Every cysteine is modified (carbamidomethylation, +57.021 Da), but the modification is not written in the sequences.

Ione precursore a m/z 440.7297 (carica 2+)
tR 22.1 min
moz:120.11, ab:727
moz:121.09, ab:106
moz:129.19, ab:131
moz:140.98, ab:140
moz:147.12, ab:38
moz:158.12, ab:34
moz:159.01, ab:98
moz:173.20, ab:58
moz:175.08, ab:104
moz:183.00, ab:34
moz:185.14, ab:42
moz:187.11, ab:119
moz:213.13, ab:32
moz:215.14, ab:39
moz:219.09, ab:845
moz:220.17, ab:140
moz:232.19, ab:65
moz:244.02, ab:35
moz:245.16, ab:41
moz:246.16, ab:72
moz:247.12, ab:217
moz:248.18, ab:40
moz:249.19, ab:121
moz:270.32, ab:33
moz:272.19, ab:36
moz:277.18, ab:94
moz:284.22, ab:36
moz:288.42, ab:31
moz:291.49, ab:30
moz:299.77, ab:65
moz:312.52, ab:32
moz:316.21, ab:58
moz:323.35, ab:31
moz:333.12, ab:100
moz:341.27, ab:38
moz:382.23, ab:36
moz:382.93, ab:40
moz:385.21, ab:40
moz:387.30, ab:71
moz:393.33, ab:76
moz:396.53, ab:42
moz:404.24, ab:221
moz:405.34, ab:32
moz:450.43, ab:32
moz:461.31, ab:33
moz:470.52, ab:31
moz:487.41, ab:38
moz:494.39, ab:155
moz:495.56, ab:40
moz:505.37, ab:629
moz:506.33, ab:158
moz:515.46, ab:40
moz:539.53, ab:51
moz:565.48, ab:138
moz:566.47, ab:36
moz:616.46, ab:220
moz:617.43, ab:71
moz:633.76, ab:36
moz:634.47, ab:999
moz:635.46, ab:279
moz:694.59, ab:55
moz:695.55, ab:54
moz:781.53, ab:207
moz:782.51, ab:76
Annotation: [(120.11, "Imm-F"), (158.12, "y1-NH3"), (175.08, "y1"), (215.14, "y2-NH3"), (219.09, "a2"), (232.19, "y2"), (247.12, "b2"), (316.21, "y3-NH3"), (333.12, "y3"), (387.30, "y4-NH3"), (404.24, "y4"), (405.34, "y4 isotope"), (505.37, "y5"), (506.33, "y5 isotope"), (634.47, "y6"), (635.46, "y6 isotope"), (781.53, "y7"), (782.51, "y7 isotope")]
First choice: VFETATGR
Reliability: 0.99
Modifications: none
Molecular formula: C38H61N11O13
Share of listed intensity explained: 62%
Cleavages seen: 7 of 7
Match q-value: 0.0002
Neutral mass: 879.445 Da
Residues the ladder does not order: none

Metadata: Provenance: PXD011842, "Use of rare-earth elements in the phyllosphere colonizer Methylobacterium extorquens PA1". Sample origin: Methylorubrum extorquens PA1. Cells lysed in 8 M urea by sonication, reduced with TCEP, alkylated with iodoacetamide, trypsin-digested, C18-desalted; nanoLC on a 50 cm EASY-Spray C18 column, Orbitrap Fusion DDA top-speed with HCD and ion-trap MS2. Recorded for this sample: strain: PA1; material: bacterial cells. Enzyme: trypsin. Which instrument and fragmentation? Orbitrap Fusion and HCD. Fragment m/z values are accurate only to about 0.5.